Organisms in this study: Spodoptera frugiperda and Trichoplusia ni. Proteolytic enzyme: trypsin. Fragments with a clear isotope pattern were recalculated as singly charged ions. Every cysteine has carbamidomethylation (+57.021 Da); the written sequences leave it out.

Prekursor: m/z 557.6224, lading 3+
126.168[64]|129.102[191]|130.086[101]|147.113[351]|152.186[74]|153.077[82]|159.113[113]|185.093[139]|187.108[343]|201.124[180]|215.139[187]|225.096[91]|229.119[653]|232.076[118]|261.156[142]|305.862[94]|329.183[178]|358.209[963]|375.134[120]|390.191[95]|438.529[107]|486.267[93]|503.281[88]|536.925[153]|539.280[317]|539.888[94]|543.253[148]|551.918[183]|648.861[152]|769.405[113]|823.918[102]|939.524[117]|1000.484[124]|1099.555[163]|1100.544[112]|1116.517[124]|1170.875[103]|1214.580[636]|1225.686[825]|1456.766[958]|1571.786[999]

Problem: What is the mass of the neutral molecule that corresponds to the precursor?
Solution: 1669.845 Da, found by subtracting 1.00728 from the m/z and multiplying the difference by 3.

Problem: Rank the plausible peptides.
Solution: VDCAIARPTTEVPNK
How sure: 0.99

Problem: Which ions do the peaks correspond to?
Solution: {"129.102": "y1-H2O", "130.086": "y1-NH3", "147.113": "y1", "187.108": "a2", "201.124": "int. EV-CO", "229.119": "int. EV", "232.076": "int. CA", "261.156": "y2", "358.209": "y3", "375.134": "b3", "648.861": "y12 2+", "1214.580": "b11", "1225.686": "y11", "1456.766": "y13", "1571.786": "y14"}

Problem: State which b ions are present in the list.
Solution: b3 and b11.

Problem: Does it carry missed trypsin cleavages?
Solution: No missed sites.

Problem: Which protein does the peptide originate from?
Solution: LOW QUALITY PROTEIN: zinc finger protein 800-like (LOC113506418, A0A7E5WXN9, Trichoplusia ni), residues 1031 to 1045.

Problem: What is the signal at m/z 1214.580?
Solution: What appears at m/z 1214.580 is b11, namely the first 11 residues (VDCAIARPTTE), charge 1+.